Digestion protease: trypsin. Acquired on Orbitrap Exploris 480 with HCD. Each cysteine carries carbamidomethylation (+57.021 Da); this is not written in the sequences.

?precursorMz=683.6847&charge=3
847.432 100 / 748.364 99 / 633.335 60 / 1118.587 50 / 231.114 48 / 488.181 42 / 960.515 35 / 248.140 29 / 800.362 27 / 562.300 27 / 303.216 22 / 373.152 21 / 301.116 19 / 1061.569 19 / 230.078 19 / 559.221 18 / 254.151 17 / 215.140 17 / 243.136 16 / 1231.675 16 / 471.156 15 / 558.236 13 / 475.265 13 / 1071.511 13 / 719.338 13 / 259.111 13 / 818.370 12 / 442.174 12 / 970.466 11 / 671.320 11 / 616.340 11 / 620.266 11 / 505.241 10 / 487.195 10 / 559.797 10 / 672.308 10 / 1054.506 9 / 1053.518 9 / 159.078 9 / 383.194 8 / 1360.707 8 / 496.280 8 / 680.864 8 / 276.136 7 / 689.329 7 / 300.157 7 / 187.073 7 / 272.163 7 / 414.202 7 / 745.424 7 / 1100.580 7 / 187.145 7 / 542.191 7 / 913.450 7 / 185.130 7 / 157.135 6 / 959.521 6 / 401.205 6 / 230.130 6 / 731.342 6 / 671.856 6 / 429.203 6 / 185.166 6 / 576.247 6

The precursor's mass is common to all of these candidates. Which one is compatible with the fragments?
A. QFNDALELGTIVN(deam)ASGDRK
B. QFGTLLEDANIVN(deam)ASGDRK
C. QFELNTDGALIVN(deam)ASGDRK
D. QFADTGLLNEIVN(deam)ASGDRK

A, QFNDALELGTIVN(deam)ASGDRK.

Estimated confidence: high, 99%
Fragment ions: 157.135 -> internal AL-28, 159.078 -> internal GT, 185.130 -> internal AL, 187.073 -> internal DA, 187.145 -> internal TI-28, 215.140 -> internal TI, 230.078 -> internal ND, 243.136 -> internal LE, 248.140 -> a2, 254.151 -> internal LGT-18, 259.111 -> b2-17, 272.163 -> internal LGT, 276.136 -> b2, 300.157 -> internal DAL, 301.116 -> internal NDA, 303.216 -> y2, 373.152 -> b3-17, 401.205 -> internal ELGT, 414.202 -> internal NDAL, 429.203 -> internal DALE, 475.265 -> y4, 487.195 -> b4-18, 488.181 -> b4-17, 558.236 -> b5-18, 559.221 -> b5-17, 559.797 -> y11^2, 562.300 -> y5, 576.247 -> b5, 616.340 -> y12^2, 633.335 -> y6, 671.320 -> b6-18, 671.856 -> y13-18^2, 672.308 -> b6-17, 680.864 -> y13^2, 689.329 -> b6, 731.342 -> y7-17, 748.364 -> y7, 800.362 -> b7-18, 818.370 -> b7, 847.432 -> y8, 913.450 -> b8-18, 960.515 -> y9, 970.466 -> b9-18, 1061.569 -> y10, 1071.511 -> b10-18, 1100.580 -> y11-18, 1118.587 -> y11, 1231.675 -> y12, 1360.707 -> y13